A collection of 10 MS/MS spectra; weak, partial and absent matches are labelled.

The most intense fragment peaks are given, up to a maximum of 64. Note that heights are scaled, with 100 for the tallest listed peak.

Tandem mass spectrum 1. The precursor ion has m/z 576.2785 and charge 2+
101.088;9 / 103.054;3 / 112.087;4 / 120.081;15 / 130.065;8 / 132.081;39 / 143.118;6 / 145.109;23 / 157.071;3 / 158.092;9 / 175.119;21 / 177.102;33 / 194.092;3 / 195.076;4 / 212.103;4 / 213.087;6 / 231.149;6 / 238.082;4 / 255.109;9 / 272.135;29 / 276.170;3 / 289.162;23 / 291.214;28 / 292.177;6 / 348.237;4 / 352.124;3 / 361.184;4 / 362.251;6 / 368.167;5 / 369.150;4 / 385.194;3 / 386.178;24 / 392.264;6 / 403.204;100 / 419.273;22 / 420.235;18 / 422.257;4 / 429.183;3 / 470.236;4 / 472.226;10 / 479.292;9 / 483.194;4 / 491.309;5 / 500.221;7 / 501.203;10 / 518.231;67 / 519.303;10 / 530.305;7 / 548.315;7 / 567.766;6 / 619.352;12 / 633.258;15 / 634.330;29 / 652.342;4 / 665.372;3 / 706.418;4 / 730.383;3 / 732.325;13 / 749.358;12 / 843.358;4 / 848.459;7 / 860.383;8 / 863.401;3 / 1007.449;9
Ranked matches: {"[iTRAQ4plex]-FQVDN[Deamidated]NNR": 0.99}
Theoretical neutral mass: 1150.5489 Da
Marked peaks: y1 at 175.119, y2 at 289.162, y3 at 403.204, y4 at 518.231, y5 at 633.258, y6 at 732.325, y7 at 860.383, b1 at 292.177, b2 at 420.235, b3 at 519.303, b4 at 634.330, b5 at 749.358, b6 at 863.401, y1-NH3 at 158.092, y2-NH3 at 272.135, y3-H2O at 385.194, y3-NH3 at 386.178, y4-H2O at 500.221, y4-NH3 at 501.203, y7-NH3 at 843.358, a3 at 491.309, prec-NH3++ at 567.766, immonium R-NH3 at 112.087, immonium F at 120.081, cleaved tag at 145.109

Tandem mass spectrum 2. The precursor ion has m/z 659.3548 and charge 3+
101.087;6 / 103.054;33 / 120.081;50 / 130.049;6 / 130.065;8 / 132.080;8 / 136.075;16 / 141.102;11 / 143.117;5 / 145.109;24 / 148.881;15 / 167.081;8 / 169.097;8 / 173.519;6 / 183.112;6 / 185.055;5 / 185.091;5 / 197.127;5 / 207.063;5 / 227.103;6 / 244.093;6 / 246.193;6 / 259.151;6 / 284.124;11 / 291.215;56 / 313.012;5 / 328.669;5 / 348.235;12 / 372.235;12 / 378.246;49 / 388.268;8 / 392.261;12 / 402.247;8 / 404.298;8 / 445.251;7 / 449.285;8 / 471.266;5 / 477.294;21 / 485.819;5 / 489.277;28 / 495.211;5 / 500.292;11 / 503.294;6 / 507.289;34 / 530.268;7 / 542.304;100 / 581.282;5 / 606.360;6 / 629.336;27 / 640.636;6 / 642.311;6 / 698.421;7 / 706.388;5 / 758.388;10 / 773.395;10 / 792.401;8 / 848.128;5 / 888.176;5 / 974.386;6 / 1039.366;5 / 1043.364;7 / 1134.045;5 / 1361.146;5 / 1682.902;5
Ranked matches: {"[iTRAQ4plex]-NIQEYLSILTDPD[Dehydrated]GK[iTRAQ4plex]": 0.90}
Theoretical neutral mass: 1975.0506 Da
Marked peaks: y1 at 291.215, y2 at 348.235, y3 at 445.251, y4 at 542.304, y6 at 758.388, b1 at 259.151, b2 at 372.235, b3 at 500.292, b4 at 629.336, b5 at 792.401, immonium Y at 136.075, cleaved tag at 145.109

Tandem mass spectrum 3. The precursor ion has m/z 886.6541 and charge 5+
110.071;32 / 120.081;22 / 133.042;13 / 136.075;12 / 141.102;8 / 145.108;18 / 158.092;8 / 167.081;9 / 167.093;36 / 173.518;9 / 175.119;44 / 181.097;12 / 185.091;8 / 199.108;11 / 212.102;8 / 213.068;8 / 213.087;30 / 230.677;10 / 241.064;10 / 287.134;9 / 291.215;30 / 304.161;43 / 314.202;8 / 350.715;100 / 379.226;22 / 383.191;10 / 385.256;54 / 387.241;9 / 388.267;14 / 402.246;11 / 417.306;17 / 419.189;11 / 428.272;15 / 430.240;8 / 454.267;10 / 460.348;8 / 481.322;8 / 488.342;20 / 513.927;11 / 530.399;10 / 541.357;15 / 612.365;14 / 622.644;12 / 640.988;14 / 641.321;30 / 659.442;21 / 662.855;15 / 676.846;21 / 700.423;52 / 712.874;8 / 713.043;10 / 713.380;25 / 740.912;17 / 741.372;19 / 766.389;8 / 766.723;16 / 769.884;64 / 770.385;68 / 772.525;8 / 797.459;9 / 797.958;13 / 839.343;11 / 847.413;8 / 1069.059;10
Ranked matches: {"[iTRAQ4plex]-K[iTRAQ4plex]APDAGGC[Carbamidomethyl]LH[Carbamidomethyl]ADPDLGVLC[Carbamidomethyl]PTGC[Carbamidomethyl]QLQEALLQQERPIR": 0.30}
Marked peaks: y1 at 175.119, y3 at 385.256, y4 at 541.357, y10++ at 612.365, y12++ at 740.912, y13++ at 797.459, y18++ at 1069.059, y18+++ at 713.043, y19+++ at 766.389, b1 at 417.306, b2 at 488.342, b4 at 700.423, b4++ at 350.715, b10++ at 676.846, b12++ at 769.884, b16+++ at 640.988, y1-NH3 at 158.092, a2 at 460.348, int(PT-H2O) at 181.097, int(PD-CO) at 185.091, int(PT) at 199.108, int(PD) at 213.087, int(PDLG) at 383.191, immonium H at 110.071, immonium C(cam) at 133.042, cleaved tag at 145.108, b16+++ iso1 at 641.321, y18+++ iso1 at 713.380, y19+++ iso1 at 766.723, b12++ iso1 at 770.385, y13++ iso1 at 797.958

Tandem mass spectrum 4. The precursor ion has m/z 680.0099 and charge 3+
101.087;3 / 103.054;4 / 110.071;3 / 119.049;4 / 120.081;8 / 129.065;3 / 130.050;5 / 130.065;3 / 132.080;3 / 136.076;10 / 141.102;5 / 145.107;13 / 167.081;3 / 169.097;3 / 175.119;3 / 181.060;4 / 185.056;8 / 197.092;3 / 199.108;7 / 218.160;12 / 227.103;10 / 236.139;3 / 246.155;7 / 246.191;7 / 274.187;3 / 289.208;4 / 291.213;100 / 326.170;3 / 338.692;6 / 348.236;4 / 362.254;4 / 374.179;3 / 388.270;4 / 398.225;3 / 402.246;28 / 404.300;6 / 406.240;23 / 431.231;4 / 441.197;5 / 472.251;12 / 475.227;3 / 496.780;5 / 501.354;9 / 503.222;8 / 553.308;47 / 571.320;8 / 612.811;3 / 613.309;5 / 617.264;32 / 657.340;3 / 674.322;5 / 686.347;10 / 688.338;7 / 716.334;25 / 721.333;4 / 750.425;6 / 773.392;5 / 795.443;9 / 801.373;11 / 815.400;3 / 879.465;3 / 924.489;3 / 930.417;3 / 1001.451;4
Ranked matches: {"[iTRAQ4plex]-TPEVDDEALEK[Glutaryl]FDK[iTRAQ4plex]": 0.90}
Theoretical neutral mass: 2037.0034 Da
Marked peaks: y1 at 291.213, y2 at 406.240, y3 at 553.308, y4 at 795.443, y4++ at 398.225, b1 at 246.155, b3 at 472.251, b4 at 571.320, b5 at 686.347, b6 at 801.373, b7 at 930.417, b8 at 1001.451, y1-NH3 at 274.187, a1 at 218.160, int(PE-CO) at 199.108, int(PE) at 227.103, int(PEV) at 326.170, int(PEVD) at 441.197, immonium F at 120.081, cleaved tag at 145.107

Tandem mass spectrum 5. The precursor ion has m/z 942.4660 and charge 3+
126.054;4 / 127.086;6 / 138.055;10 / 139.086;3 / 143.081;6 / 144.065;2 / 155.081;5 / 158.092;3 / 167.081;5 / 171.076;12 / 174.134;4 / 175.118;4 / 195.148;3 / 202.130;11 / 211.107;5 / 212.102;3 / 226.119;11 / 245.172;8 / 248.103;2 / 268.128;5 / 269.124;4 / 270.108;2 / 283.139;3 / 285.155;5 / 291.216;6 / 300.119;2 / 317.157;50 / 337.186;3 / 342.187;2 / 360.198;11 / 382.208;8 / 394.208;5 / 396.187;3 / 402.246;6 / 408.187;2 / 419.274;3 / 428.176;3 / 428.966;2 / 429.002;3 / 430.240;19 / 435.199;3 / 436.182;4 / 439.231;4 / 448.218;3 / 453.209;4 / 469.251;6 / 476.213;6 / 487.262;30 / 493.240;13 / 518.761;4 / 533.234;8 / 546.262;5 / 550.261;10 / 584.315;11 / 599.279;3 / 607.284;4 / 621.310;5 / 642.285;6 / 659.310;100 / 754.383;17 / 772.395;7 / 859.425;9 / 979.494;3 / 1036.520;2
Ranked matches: {"[iTRAQ4plex]-GDIGPP[Oxidation]GPQGPP[Oxidation]GPQGPNGLSIP[Oxidation]GEQGR": 0.60}
Marked peaks: y1 at 175.118, y3 at 360.198, y5 at 546.262, y6 at 659.310, y7 at 772.395, y8 at 859.425, b1 at 202.130, b2 at 317.157, b3 at 430.240, b4 at 487.262, b5 at 584.315, b7 at 754.383, b9 at 979.494, b10 at 1036.520, y1-NH3 at 158.092, y3-H2O at 342.187, y6-NH3 at 642.285, b4-H2O at 469.251, a1 at 174.134, a3 at 402.246, int(GP-CO) at 127.086, int(P[Oxidation]G-CO) at 143.081, int(GP) at 155.081, int(P[Oxidation]G) at 171.076, int(PP[Oxidation]) at 211.107, int(PN) at 212.102, int(PQ) at 226.119, int(GPP[Oxidation]) at 268.128, int(GPN) at 269.124, int(GPQ) at 283.139, int(NGL) at 285.155, int(P[Oxidation]GE) at 300.119, int(PNGL) at 382.208, int(P[Oxidation]GPQ) at 396.187, int(P[Oxidation]GEQ) at 428.176, int(P[Oxidation]GPQG) at 453.209, int(PP[Oxidation]GPQ) at 493.240, int(PP[Oxidation]GPQG) at 550.261

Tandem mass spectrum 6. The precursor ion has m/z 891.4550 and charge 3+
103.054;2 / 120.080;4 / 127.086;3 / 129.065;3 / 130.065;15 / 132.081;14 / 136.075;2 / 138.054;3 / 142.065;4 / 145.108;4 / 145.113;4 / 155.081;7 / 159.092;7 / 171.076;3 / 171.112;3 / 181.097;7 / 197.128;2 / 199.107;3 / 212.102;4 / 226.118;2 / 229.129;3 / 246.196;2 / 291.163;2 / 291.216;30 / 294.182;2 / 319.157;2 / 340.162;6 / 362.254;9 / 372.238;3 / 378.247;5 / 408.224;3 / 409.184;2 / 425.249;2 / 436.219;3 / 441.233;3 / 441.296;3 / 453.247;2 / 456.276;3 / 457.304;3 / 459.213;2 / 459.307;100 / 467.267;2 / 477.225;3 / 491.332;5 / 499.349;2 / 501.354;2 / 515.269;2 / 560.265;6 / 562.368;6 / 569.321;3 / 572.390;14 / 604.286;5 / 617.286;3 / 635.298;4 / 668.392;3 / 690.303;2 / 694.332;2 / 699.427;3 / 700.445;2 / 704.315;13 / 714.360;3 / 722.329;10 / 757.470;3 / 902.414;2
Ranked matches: {"[iTRAQ4plex]-C[Propionamide]SATGSPTPTLEWTGGPGGQLPAK[iTRAQ4plex]": 0.40}
Marked peaks: y1 at 291.216, y2 at 362.254, y3 at 459.307, y4 at 572.390, y5 at 700.445, y6 at 757.470, y8++ at 456.276, b1 at 319.157, b3 at 477.225, b5 at 635.298, b6 at 722.329, y3-H2O at 441.296, b3-H2O at 459.213, b4-H2O at 560.265, b5-H2O at 617.286, b6-H2O at 704.315, b8-H2O at 902.414, a1 at 291.163, a6 at 694.332, int(GP-CO) at 127.086, int(GP) at 155.081, int(PT-CO) at 171.112, int(PT-H2O) at 181.097, int(PT) at 199.107, int(GGP) at 212.102, int(PGGQ) at 340.162, int(PTLE) at 441.233, int(PGGQL) at 453.247, immonium W at 159.092

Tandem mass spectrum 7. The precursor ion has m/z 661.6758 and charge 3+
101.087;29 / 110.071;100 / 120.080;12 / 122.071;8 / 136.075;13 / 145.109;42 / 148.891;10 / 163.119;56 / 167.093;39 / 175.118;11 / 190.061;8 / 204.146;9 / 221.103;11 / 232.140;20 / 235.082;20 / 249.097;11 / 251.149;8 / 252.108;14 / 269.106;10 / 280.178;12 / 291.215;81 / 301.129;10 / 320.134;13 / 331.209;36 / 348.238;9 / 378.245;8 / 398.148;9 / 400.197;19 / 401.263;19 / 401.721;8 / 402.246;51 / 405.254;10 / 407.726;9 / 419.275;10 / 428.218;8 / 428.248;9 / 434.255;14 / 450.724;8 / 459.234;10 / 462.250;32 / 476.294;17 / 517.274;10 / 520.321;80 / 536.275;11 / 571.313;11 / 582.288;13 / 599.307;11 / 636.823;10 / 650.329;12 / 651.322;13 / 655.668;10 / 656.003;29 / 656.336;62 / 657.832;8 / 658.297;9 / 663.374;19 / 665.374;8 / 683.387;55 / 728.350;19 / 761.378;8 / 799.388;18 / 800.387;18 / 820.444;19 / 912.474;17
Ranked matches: {"[iTRAQ4plex]-SVMHEALHNHYTQK[iTRAQ4plex]": 0.99}
Theoretical neutral mass: 1982.0036 Da
Marked peaks: y1 at 291.215, y2 at 419.275, y3 at 520.321, y4 at 683.387, y5 at 820.444, y7++ at 536.275, b1 at 232.140, b2 at 331.209, b3 at 462.250, b4 at 599.307, b5 at 728.350, b6 at 799.388, b6++ at 400.197, b7 at 912.474, b9++ at 582.288, y2-H2O at 401.263, y2-NH3 at 402.246, y4-H2O at 665.374, y5-H2O++ at 401.721, y6-NH3++ at 459.234, a1 at 204.146, a3 at 434.255, a4 at 571.313, prec-H2O+++ at 655.668, prec-NH3+++ at 656.003, int(LH) at 251.149, int(HN) at 252.108, int(MH) at 269.106, int(HY) at 301.129, int(MHE) at 398.148, immonium H at 110.071, immonium Y at 136.075, cleaved tag at 145.109, prec-NH3+++ iso1 at 656.336

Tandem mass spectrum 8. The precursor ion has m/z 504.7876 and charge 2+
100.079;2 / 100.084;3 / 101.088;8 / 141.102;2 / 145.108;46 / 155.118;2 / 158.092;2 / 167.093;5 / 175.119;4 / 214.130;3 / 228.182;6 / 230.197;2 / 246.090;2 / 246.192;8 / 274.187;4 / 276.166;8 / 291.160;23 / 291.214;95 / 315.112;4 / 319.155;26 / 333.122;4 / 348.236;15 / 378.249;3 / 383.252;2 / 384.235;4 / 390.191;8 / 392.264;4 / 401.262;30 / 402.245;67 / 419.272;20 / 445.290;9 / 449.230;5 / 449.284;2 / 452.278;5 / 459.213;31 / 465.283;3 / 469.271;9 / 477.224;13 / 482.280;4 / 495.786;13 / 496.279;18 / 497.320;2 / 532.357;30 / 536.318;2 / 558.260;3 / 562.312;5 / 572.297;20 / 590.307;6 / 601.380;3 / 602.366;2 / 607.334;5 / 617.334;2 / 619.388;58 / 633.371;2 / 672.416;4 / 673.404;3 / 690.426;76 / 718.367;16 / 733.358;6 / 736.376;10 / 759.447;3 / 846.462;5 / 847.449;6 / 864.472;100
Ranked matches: no reliable match

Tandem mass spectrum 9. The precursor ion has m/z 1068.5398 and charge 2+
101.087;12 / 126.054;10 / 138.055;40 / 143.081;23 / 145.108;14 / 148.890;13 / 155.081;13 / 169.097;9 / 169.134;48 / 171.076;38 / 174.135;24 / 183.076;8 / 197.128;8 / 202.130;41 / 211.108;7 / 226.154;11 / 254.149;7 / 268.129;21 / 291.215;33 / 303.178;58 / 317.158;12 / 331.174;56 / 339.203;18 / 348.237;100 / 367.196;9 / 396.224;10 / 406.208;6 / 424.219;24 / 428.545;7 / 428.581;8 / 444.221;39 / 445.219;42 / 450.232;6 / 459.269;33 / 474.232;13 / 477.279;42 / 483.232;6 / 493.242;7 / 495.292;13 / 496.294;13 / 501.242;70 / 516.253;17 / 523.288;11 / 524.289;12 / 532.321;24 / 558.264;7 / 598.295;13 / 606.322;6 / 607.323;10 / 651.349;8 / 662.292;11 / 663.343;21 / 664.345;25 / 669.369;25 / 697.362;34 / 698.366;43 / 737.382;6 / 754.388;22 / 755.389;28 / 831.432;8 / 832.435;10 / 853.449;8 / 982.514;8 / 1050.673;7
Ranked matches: {"[iTRAQ4plex]-GEP[Oxidation]GPVGVQGPP[Oxidation]GPAGEEGK[iTRAQ4plex]": 0.70}
Marked peaks: y1 at 291.215, y2 at 348.237, y3 at 477.279, y4 at 606.322, y5 at 663.343, y7 at 831.432, b1 at 202.130, b2 at 331.174, b3 at 444.221, b4 at 501.242, b5 at 598.295, b6 at 697.362, b7 at 754.388, b8 at 853.449, y3-H2O at 459.269, b4-H2O at 483.232, a1 at 174.135, a2 at 303.178, a6 at 669.369, int(P[Oxidation]G-CO) at 143.081, int(GP) at 155.081, int(PA) at 169.097, int(PV-CO) at 169.134, int(P[Oxidation]G) at 171.076, int(PV) at 197.128, int(PP[Oxidation]) at 211.108, int(GPV) at 254.149, int(P[Oxidation]GP) at 268.129, int(P[Oxidation]GPV) at 367.196, int(P[Oxidation]GPVG) at 424.219, int(PP[Oxidation]GPAG) at 493.242, int(P[Oxidation]GPVGV) at 523.288, cleaved tag at 145.108

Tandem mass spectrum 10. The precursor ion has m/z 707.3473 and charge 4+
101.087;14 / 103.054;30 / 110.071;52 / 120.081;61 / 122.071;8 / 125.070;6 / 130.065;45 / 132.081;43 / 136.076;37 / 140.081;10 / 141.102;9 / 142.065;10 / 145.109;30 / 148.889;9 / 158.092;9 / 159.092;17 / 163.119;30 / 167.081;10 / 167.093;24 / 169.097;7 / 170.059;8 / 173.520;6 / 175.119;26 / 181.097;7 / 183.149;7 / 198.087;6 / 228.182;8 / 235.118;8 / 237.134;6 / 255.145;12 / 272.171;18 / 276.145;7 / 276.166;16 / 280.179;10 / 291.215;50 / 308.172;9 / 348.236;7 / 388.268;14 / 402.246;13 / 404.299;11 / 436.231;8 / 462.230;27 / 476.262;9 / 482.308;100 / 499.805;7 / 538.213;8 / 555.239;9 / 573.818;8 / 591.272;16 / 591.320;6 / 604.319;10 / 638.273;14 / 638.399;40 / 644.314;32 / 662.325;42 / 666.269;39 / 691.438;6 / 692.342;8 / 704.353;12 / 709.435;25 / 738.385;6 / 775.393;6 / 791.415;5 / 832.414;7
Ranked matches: {"[iTRAQ4plex]-C[Carbamidomethyl]SYQ[Ammonia-loss]PTM[Oxidation]EGVHTVHVTFAGVPIPR": 0.25, "[iTRAQ4plex]-C[Carbamidomethyl]SYQ[Ammonia-loss]P[Oxidation]TMEGVHTVHVTFAGVPIPR": 0.10}
Too few site-determining ions to place the modification firmly.
Marked peaks (best match): y1 at 175.119, y2 at 272.171, y4 at 482.308, y6 at 638.399, y7 at 709.435, b3 at 555.239, b4 at 666.269, y1-NH3 at 158.092, y2-NH3 at 255.145, a4 at 638.273, immonium H at 110.071, immonium F at 120.081, immonium Y at 136.076, cleaved tag at 145.109

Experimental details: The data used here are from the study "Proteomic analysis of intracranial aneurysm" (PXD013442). Sample organism: Homo sapiens. Pooled tissue disrupted in liquid nitrogen, lysed in 0.5% SDS/100 mM TEAB, BCA assay; serum pooled and depleted with MARS-14 column; iTRAQ labelling; LC-MS/MS on LTQ Orbitrap. Experimental condition: material: brain vessel tissue; groups in itraq mix: control and three intracranial aneurysm subgroups (pooled). The peptides come from proteins digested with trypsin. Data were collected with HCD fragmentation on LTQ Orbitrap.